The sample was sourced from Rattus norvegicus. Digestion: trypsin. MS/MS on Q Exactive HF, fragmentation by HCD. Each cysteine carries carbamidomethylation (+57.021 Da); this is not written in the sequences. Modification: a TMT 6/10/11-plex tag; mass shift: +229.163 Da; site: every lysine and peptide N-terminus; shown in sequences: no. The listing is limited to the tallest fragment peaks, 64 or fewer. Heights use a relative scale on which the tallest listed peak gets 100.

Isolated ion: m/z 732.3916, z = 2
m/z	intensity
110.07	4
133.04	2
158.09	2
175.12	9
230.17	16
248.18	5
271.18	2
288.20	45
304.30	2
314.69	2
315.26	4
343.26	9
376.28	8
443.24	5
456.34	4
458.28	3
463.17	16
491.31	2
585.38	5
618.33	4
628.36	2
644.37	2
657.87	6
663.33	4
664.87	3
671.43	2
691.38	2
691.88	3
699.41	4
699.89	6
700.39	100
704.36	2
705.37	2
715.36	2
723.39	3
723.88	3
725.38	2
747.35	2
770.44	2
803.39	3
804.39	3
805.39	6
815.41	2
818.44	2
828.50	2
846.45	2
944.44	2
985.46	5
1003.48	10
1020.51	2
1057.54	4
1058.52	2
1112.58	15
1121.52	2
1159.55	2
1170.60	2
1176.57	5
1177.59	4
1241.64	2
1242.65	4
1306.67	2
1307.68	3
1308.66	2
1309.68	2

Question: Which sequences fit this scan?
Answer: LLENM(ox)QSDLR, almost certain

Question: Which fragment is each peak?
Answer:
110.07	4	none
133.04	2	none
158.09	2	y1-NH3
175.12	9	y1
230.17	16	whole tag
248.18	5	none
271.18	2	y2-NH3
288.20	45	y2
304.30	2	none
314.69	2	none
315.26	4	a1
343.26	9	b1
376.28	8	none
443.24	5	none
456.34	4	b2
458.28	3	none
463.17	16	none
491.31	2	none
585.38	5	b3
618.33	4	y5
628.36	2	none
644.37	2	none
657.87	6	none
663.33	4	none
664.87	3	none
671.43	2	a4
691.38	2	none
691.88	3	none
699.41	4	b4
699.89	6	none
700.39	100	prec-CH4SO^2+
704.36	2	none
705.37	2	none
715.36	2	none
723.39	3	prec-H2O^2+
723.88	3	prec-NH3^2+
725.38	2	none
747.35	2	y6-H2O
770.44	2	none
803.39	3	none
804.39	3	none
805.39	6	none
815.41	2	none
818.44	2	none
828.50	2	none
846.45	2	b5
944.44	2	y8-CH4SO
985.46	5	none
1003.48	10	none
1020.51	2	none
1057.54	4	none
1058.52	2	none
1112.58	15	b8-CH4SO
1121.52	2	y9
1159.55	2	b8-NH3
1170.60	2	none
1176.57	5	b8
1177.59	4	none
1241.64	2	none
1242.65	4	none
1306.67	2	none
1307.68	3	none
1308.66	2	none
1309.68	2	none